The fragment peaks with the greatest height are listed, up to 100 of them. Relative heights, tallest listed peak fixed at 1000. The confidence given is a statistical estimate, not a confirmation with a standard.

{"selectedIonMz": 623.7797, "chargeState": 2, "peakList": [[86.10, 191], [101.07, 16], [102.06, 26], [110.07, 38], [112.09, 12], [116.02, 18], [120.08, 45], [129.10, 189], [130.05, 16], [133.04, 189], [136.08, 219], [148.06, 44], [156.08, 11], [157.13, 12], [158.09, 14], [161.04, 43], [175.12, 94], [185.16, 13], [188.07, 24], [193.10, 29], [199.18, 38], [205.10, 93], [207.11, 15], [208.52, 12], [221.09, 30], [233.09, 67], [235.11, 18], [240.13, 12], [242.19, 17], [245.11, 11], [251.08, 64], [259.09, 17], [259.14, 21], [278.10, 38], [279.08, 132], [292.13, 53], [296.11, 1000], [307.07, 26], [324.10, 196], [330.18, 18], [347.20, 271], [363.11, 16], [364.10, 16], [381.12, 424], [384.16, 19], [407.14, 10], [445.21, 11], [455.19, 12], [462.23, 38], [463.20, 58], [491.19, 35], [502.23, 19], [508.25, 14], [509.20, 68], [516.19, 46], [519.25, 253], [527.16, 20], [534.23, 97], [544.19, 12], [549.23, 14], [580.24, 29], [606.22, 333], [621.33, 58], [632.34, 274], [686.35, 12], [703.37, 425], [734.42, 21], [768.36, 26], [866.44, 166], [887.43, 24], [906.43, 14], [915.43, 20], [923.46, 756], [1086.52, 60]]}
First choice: C[+57.0215]YGYALGDATR, 0.99
Chemical formula: C53H79N15O18S | Calculated monoisotopic mass: 1245.5448 Da | Error: +0.0 ppm | Matched intensity: 73% | Cleavages seen: 9 of 10 | Protein match: Serine/threonine-protein phosphatase 5 (PPP5C, P53041) | Position in protein: 77-87 | Organism: Homo sapiens | Specificity: one end was not made by the enzyme
Fragment annotation: 175.12: y1, 347.20: y3, 462.23: y4, 519.25: y5, 632.34: y6, 703.37: y7, 866.44: y8, 923.46: y9, 1086.52: y10, 324.10: b2, 381.12: b3, 544.19: b4, 158.09: y1-NH3, 259.14: y2-NH3, 330.18: y3-NH3, 445.21: y4-NH3, 502.23: y5-NH3, 686.35: y7-NH3, 906.43: y9-NH3, 363.11: b3-H2O, 133.04: a1, 296.11: a2, 516.19: a4, 193.10: internal YG-CO, 207.11: internal YA-CO, 221.09: internal YG, 235.11: internal YA, 292.13: internal GYA, 384.16: internal YGY, 455.19: internal YGYA, 86.10: immonium L/I, 112.09: immonium R-NH3, 136.08: immonium Y

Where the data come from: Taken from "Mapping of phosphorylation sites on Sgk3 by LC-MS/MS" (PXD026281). Sample: Homo sapiens. Sample conditions: strain: HEK 293T cells (expression host); material: purified recombinant Sgk3 protein; extract: GluC digest. The enzyme used for digestion was Glu-C. The mass spectrometer was Q Exactive. Peaks come from MaxQuant's processed lists, in which most multiply charged fragments are given as 1+.